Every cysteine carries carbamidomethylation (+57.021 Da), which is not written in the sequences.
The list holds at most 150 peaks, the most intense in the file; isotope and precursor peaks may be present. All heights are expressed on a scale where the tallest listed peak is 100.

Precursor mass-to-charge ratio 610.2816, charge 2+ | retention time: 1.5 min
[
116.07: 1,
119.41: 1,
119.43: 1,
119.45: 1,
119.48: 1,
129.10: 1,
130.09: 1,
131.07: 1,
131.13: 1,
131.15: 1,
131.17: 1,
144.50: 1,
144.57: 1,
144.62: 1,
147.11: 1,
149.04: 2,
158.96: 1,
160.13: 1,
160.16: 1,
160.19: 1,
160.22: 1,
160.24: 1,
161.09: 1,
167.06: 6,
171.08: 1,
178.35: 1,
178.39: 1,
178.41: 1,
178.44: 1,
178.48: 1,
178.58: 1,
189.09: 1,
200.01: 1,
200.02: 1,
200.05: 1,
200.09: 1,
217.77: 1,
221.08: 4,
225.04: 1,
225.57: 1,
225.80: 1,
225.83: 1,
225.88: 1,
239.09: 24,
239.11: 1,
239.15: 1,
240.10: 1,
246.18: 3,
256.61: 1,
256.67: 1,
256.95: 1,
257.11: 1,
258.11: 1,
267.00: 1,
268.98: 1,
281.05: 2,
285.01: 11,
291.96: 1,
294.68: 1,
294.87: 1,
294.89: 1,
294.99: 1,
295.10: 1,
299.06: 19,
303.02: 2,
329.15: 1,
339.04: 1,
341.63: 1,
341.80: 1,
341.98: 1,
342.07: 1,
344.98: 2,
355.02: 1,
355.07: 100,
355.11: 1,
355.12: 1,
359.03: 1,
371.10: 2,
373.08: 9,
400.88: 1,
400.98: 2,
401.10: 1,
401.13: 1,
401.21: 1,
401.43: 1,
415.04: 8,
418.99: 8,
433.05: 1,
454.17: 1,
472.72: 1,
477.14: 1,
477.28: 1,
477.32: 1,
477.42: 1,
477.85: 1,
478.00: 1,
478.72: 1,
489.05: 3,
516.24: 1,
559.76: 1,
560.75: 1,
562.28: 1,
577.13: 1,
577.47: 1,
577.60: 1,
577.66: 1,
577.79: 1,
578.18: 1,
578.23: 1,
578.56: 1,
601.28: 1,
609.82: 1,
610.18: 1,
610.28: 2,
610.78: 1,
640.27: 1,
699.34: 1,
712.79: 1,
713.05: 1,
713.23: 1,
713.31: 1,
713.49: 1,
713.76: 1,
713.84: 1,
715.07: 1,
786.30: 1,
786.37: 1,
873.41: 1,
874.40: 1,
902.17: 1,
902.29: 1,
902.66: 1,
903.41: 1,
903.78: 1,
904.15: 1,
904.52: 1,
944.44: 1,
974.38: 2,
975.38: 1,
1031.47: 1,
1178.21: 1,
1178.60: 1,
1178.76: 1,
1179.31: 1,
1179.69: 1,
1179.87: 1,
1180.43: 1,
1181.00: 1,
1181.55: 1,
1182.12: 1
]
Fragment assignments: y1-H2O (129.10), y1-NH3 (130.09), y1 (147.11), a2 (161.09), b2-H2O (171.08), b2 (189.09), y2 (246.18), b3-H2O (258.11), b4-H2O (329.15), y9++ (472.72), y10++ (516.24), y11++ (559.76), y5 (562.28), precursor-H2O++ (601.28), precursor++ (610.28), precursor++ isotope (610.78), b7-H2O (640.27), y6 (699.34), y7 (786.37), y8 (873.41), y8 isotope (874.40), y9 (944.44), b10 (974.38), b10 isotope (975.38), y10 (1031.47)
Likeliest peptide: TSSASSHSNDVK - strong, 90%
Modified residues: none; Molecular formula: C47H78N16O22; Backbone bonds with an ion: 9 of 11; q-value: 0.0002; Protein's organism: Phaffia rhodozyma; Order taken from the database: S8-D10

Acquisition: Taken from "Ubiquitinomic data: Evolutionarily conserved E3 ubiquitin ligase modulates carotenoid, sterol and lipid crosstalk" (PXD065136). The sample was prepared from Phaffia rhodozyma. Sample details: strain: CBS 6938; genotype: wild type; material: cells; time: 12 h culture; extract: K-ε-GG ubiquitin remnant peptide enrichment. Digestion: trypsin. Acquisition details: instrument Q Exactive HF-X, fragmentation HCD.